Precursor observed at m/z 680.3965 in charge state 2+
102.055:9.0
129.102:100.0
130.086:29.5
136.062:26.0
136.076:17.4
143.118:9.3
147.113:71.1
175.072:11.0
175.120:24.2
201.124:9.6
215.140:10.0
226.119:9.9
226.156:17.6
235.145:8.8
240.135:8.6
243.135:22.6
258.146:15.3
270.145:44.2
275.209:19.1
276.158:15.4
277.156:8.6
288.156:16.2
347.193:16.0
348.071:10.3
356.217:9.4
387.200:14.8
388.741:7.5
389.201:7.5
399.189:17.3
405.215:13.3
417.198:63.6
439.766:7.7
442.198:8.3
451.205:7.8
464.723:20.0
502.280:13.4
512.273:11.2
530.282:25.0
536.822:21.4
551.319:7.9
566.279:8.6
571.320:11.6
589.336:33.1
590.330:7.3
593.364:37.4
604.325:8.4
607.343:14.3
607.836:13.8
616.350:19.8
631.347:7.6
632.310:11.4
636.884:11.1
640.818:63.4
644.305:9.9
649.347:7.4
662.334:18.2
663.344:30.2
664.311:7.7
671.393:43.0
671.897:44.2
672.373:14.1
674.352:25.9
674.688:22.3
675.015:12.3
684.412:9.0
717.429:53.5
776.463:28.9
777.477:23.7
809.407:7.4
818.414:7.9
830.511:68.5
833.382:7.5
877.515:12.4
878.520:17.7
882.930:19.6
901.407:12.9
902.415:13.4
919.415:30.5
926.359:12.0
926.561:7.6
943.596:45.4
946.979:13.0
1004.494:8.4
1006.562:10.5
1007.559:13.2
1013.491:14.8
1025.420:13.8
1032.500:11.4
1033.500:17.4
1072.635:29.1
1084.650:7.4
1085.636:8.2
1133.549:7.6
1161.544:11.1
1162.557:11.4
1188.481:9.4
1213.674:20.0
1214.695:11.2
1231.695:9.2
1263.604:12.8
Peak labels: y1 +K (147.113); y2 +E (276.158); y3 +A (347.193); y5 +NK (589.336); y6 +K (717.429); y7 +L (830.511); y8 +I (943.596); y9 +E (1072.635); y9++ (536.822); y10++ +L (593.364); y11++ +S (636.884); b2 +SS (175.072); b3 +L (288.156); b4 +E (417.198); b5 +I (530.282); b11 (1213.674); b11++ (607.343); y1-H2O (129.102); y1-NH3 (130.086); y2-H2O (258.146); y5-H2O (571.320); y8-NH3 (926.561); b3-H2O (270.145); b4-H2O (399.189); b5-H2O (512.273); a4 (389.201); p-H2O++ (671.393); int. LEI (356.217); Imm-E (102.055); p-H2O++ isotope (671.897)
Candidates:
- SSLEILKNKAEK: 99%
Formula: C59H106N16O20
Monoisotopic mass: 1358.7769 Da
Precursor mass error: +1.1 ppm
Intensity explained: 48%
Protein: DNA-directed RNA polymerase subunit Rpo3 (rpoD, Q6LXM8)
Species: Methanococcus maripaludis
Observed mass: 1358.778 Da
Residues the ladder does not order: N8-K9
Looks chimeric with: GIDRSDSTSLETPKFEKK [z=3] - y2 (275.209); y4 (551.319); b6 (644.305); y6 (776.463); y7 (877.515); b9 (919.415); y8 (1006.562); b10 (1032.500); b11 (1161.544)

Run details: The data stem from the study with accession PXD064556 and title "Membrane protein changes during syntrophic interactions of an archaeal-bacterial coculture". Species in the dataset: Nitratidesulfovibrio vulgaris str. Hildenborough and Methanococcus maripaludis S2. The sample: treatment: monoculture; material: whole cells; medium: CCMA medium, anaerobic, 37 °C; time: stationary phase. The sample was digested using trypsin. Setup: Orbitrap Exploris 480, HCD.